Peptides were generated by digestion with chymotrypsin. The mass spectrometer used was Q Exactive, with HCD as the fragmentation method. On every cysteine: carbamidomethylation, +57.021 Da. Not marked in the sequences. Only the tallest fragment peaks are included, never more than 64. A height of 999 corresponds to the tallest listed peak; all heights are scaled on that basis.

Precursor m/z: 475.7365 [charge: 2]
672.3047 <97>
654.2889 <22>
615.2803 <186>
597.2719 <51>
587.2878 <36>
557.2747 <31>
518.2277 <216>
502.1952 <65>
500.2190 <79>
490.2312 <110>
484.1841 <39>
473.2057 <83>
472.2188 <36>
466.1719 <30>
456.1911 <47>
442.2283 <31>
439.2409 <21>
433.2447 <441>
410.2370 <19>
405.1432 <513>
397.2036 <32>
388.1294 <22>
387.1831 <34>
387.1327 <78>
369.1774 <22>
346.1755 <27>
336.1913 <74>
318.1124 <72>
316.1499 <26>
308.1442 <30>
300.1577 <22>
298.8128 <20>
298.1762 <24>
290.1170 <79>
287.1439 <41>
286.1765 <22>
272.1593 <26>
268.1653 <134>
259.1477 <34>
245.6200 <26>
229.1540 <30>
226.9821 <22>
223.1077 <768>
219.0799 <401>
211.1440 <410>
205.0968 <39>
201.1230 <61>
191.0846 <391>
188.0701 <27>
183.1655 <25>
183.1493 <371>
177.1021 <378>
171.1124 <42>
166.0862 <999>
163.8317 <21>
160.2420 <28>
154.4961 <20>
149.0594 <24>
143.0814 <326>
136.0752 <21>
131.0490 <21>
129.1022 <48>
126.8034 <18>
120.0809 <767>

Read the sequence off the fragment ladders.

The precursor sits at m/z 475.7365 with charge 2+, so the neutral mass is 949.458 Da.

y series, C-terminal residue first, counted from water plus a proton (19.018):
y1 166.0862: +147.0684 = F
y2 223.1077: +57.0215 = G
y3 336.1913: +113.0836 = L/I
y4 433.2447: +97.0534 = P
Gap between the last y ion and the whole peptide (MH+): 517.22 = an open gap

Reading the b ions from the N-terminus, with a proton (1.007) as the start:
b2 219.0799: +218.0726 = a gap that could be A + M(+15.99), or M + S
b3 290.1170: +71.0371 = A
b4 405.1432: +115.0262 = D
b5 518.2277: +113.0845 = L/I
b6 615.2803: +97.0526 = P
From the end of the b ladder to the whole peptide (MH+, less water): 317.17 = an open gap

What the steps support is [218.0726]ADLPLGF; they leave the rest open. Read L as L or I.

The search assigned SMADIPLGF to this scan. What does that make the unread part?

218.0726 = SM (calculated 218.073)
Its calculated mass is 949.458 Da, and the precursor gives 949.458.

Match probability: 0.99
Ion assignments:
ion	m/z
F immonium	120.0809
y1	166.0862
int(LG)	171.1124
int(IP-CO)	183.1493
a2	191.0846
y2-H2O	205.0968
int(IP)	211.1440
b2	219.0799
y2	223.1077
int(PLG)	268.1653
b3	290.1170
int(ADI)	300.1577
int(MAD)	318.1124
y3	336.1913
b4-H2O	387.1327
b4	405.1432
y4	433.2447
a5	490.2312
b5-H2O	500.2190
b5	518.2277
a6	587.2878
b6-H2O	597.2719
b6	615.2803